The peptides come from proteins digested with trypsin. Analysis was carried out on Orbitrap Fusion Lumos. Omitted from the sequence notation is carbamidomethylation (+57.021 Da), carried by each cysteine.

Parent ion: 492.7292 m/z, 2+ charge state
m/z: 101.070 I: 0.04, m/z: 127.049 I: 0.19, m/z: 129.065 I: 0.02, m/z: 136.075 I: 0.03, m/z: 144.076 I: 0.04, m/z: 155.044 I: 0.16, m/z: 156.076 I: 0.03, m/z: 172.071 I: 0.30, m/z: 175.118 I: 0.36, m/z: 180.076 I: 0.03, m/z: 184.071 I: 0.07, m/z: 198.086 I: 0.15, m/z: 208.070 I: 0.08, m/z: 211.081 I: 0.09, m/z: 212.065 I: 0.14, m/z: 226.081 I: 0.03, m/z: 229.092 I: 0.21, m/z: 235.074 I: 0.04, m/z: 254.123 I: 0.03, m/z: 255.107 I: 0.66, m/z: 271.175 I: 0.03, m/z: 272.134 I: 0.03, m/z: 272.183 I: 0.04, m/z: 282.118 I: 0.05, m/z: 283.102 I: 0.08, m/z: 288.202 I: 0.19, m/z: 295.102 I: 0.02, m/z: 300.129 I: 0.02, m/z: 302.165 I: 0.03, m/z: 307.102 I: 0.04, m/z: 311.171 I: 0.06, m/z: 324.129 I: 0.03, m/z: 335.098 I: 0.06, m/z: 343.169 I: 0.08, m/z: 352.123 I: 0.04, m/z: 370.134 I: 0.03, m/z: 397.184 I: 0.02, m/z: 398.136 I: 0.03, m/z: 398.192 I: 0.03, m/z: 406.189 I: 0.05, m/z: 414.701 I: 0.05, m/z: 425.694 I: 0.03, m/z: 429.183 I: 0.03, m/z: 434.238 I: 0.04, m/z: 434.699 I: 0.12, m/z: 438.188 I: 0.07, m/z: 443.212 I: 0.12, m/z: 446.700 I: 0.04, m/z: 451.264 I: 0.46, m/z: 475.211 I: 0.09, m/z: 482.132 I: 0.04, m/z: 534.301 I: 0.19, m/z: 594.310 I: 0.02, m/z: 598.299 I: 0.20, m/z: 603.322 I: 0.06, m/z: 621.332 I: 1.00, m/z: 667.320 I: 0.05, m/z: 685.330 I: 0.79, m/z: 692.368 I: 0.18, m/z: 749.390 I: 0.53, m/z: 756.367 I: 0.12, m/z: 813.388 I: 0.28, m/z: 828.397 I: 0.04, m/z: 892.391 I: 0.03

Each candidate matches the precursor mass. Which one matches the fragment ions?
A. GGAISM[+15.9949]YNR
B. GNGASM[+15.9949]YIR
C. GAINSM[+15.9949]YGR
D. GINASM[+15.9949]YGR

B, peptide GNGASM[+15.9949]YIR. Ion types: b and y; matched: 2 for A, 11 for B, 2 for C and 1 for D.

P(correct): 99%
Fragment ions: {"int GA-28": 101.070, "int GA": 129.065, "imm. Y": 136.075, "a2": 144.076, "b2-17": 155.044, "b2": 172.071, "y1": 175.118, "b3-18": 211.081, "b3-17": 212.065, "b3": 229.092, "int SM[+15.9949]": 235.074, "y2-17": 271.175, "a4": 272.134, "b4-18": 282.118, "b4-17": 283.102, "y2": 288.202, "b4": 300.129, "y5-64^2": 311.171, "y5^2": 343.169, "b5-17": 370.134, "int SM[+15.9949]Y": 398.136, "y7-18^2": 398.192, "y3-17": 434.238, "y3": 451.264, "y4-64": 534.301, "y4": 598.299, "y5-64": 621.332, "y5-18": 667.320, "y5": 685.330, "y6-64": 692.368, "y7-64": 749.390, "y6": 756.367, "y7": 813.388}